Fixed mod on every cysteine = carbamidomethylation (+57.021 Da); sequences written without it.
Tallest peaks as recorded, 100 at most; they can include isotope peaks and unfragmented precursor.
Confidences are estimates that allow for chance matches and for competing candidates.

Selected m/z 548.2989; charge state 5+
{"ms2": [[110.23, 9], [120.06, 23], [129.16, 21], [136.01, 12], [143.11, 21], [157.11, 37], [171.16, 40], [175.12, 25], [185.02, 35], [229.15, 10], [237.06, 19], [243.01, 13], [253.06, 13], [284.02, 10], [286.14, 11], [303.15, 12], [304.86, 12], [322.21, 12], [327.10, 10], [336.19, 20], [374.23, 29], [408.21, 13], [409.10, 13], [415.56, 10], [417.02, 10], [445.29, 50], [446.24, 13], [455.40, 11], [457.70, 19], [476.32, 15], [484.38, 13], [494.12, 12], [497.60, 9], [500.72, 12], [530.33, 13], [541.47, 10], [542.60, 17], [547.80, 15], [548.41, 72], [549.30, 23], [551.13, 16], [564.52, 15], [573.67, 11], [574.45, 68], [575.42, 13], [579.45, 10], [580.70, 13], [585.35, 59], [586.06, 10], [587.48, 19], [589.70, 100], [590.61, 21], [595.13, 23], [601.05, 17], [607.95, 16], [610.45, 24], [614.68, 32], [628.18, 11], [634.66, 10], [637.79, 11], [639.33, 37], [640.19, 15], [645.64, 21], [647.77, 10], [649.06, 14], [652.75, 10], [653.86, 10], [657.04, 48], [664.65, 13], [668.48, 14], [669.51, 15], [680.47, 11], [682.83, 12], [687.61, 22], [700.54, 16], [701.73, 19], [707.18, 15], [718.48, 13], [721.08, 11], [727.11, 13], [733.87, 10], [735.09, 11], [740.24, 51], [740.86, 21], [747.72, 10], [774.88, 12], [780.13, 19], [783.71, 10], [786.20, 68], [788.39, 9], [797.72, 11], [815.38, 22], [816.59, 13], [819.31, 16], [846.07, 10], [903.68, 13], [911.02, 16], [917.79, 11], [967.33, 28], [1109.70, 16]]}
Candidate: LAVVHN(deam)GIIENFRELKSELEAAGAR
Match confidence: medium, 70%
Other possibilities: LAVVHNGIIEN(deam)FRELKSELEAAGAR (very low, 20%)
Peaks accounted for (top candidate):
175.12: y1
303.15: y3
374.23: y4
445.29: y5
574.45: y6
967.33: y17^2
1109.70: y20^2
740.24: y20^3
786.20: y21^3
185.02: b2
797.72: b14^2
157.11: a2 or y1-H2O
110.23: H immonium
120.06: F immonium
446.24: y5 13C
575.42: y6 13C

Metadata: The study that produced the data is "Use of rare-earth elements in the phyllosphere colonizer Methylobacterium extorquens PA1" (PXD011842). The sample was prepared from Methylorubrum extorquens PA1. Sample conditions: strain: PA1; material: bacterial cells. Proteolysis: trypsin. How were the spectra acquired? On Orbitrap Fusion, using HCD. Low-resolution MS/MS; allow 0.5 m/z on fragment masses.